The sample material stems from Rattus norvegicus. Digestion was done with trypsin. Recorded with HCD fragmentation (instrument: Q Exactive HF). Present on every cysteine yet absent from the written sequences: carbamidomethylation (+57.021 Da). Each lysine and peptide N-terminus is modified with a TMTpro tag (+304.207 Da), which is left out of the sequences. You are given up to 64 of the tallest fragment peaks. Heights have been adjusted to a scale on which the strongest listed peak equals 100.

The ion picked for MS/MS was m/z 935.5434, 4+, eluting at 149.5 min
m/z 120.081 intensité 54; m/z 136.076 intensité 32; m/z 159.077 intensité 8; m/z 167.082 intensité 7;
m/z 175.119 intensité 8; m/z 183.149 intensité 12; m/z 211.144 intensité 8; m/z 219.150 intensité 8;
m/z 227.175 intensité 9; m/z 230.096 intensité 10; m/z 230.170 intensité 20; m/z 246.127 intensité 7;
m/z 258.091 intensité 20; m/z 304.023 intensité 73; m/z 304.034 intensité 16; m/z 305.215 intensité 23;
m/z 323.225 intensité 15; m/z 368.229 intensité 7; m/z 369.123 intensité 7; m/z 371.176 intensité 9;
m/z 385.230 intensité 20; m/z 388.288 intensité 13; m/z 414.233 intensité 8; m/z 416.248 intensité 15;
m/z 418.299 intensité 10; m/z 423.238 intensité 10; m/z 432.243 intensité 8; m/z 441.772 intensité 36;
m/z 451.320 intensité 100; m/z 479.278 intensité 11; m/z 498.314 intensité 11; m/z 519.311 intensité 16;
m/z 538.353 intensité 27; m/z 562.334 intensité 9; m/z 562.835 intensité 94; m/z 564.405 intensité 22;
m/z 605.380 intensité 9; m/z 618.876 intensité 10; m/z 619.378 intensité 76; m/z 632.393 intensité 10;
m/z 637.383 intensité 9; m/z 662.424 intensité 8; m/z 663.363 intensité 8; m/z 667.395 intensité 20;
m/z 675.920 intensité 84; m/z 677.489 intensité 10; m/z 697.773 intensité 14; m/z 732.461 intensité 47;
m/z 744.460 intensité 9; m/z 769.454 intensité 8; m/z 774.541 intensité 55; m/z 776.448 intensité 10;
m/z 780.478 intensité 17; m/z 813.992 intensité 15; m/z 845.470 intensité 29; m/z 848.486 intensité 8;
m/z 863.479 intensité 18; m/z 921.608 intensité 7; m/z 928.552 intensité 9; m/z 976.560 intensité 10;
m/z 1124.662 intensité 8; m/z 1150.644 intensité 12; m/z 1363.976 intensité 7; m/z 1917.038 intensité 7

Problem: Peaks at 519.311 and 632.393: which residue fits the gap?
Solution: The interval measures 113.082 and matches leucine or isoleucine (L/I), residue mass 113.084.

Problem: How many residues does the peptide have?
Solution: 27 amino acid residues.

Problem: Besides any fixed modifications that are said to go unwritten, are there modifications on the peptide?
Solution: The answer is no.

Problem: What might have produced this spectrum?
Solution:
#1 VDIHLLELLLYVEEFDASLLTSFPLLK, high, 99%

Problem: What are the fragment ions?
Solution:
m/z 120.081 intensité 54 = imm(F); m/z 136.076 intensité 32 = imm(Y); m/z 159.077 intensité 8 = internal AS; m/z 167.082 intensité 7 = ?;
m/z 175.119 intensité 8 = ?; m/z 183.149 intensité 12 = internal PL-CO; m/z 211.144 intensité 8 = internal PL; m/z 219.150 intensité 8 = ?;
m/z 227.175 intensité 9 = internal LL; m/z 230.096 intensité 10 = ?; m/z 230.170 intensité 20 = ?; m/z 246.127 intensité 7 = ?;
m/z 258.091 intensité 20 = ?; m/z 304.023 intensité 73 = ?; m/z 304.034 intensité 16 = ?; m/z 305.215 intensité 23 = tag ion;
m/z 323.225 intensité 15 = ?; m/z 368.229 intensité 7 = ?; m/z 369.123 intensité 7 = ?; m/z 371.176 intensité 9 = ?;
m/z 385.230 intensité 20 = b4^2; m/z 388.288 intensité 13 = ?; m/z 414.233 intensité 8 = ?; m/z 416.248 intensité 15 = ?;
m/z 418.299 intensité 10 = ?; m/z 423.238 intensité 10 = ?; m/z 432.243 intensité 8 = ?; m/z 441.772 intensité 36 = b5^2;
m/z 451.320 intensité 100 = y1; m/z 479.278 intensité 11 = ?; m/z 498.314 intensité 11 = b6^2; m/z 519.311 intensité 16 = b2;
m/z 538.353 intensité 27 = ?; m/z 562.334 intensité 9 = ?; m/z 562.835 intensité 94 = b7^2; m/z 564.405 intensité 22 = y2;
m/z 605.380 intensité 9 = ?; m/z 618.876 intensité 10 = ?; m/z 619.378 intensité 76 = b8^2; m/z 632.393 intensité 10 = b3;
m/z 637.383 intensité 9 = ?; m/z 662.424 intensité 8 = ?; m/z 663.363 intensité 8 = ?; m/z 667.395 intensité 20 = ?;
m/z 675.920 intensité 84 = b9^2; m/z 677.489 intensité 10 = y3; m/z 697.773 intensité 14 = ?; m/z 732.461 intensité 47 = b10^2;
m/z 744.460 intensité 9 = ?; m/z 769.454 intensité 8 = b4; m/z 774.541 intensité 55 = y4; m/z 776.448 intensité 10 = ?;
m/z 780.478 intensité 17 = ?; m/z 813.992 intensité 15 = b11^2; m/z 845.470 intensité 29 = ?; m/z 848.486 intensité 8 = ?;
m/z 863.479 intensité 18 = ?; m/z 921.608 intensité 7 = y5; m/z 928.552 intensité 9 = ?; m/z 976.560 intensité 10 = ?;
m/z 1124.662 intensité 8 = b7; m/z 1150.644 intensité 12 = ?; m/z 1363.976 intensité 7 = ?; m/z 1917.038 intensité 7 = ?